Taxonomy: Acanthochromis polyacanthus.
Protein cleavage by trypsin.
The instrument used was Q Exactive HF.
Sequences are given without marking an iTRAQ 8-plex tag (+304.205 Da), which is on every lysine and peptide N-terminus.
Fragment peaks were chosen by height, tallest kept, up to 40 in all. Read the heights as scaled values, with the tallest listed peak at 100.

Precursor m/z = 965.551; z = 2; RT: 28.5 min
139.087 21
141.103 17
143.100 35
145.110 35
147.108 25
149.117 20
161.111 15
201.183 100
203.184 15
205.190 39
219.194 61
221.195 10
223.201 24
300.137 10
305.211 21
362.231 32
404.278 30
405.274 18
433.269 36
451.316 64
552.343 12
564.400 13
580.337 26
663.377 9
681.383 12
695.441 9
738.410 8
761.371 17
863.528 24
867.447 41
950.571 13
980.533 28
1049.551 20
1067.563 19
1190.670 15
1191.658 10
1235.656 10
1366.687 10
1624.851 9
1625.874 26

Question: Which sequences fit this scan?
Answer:
#1 GAFTGEISPAMIK - 0.99

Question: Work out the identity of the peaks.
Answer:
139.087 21 n/a
141.103 17 n/a
143.100 35 n/a
145.110 35 n/a
147.108 25 n/a
149.117 20 n/a
161.111 15 n/a
201.183 100 n/a
203.184 15 n/a
205.190 39 n/a
219.194 61 n/a
221.195 10 n/a
223.201 24 n/a
300.137 10 internal PAM
305.211 21 tag ion
362.231 32 b1
404.278 30 n/a
405.274 18 a2
433.269 36 b2
451.316 64 y1
552.343 12 a3
564.400 13 y2
580.337 26 b3
663.377 9 b4-H2O
681.383 12 b4
695.441 9 y3
738.410 8 b5
761.371 17 n/a
863.528 24 y5
867.447 41 b6
950.571 13 n/a
980.533 28 b7
1049.551 20 b8-H2O
1067.563 19 b8
1190.670 15 n/a
1191.658 10 n/a
1235.656 10 b10
1366.687 10 b11
1624.851 9 n/a
1625.874 26 n/a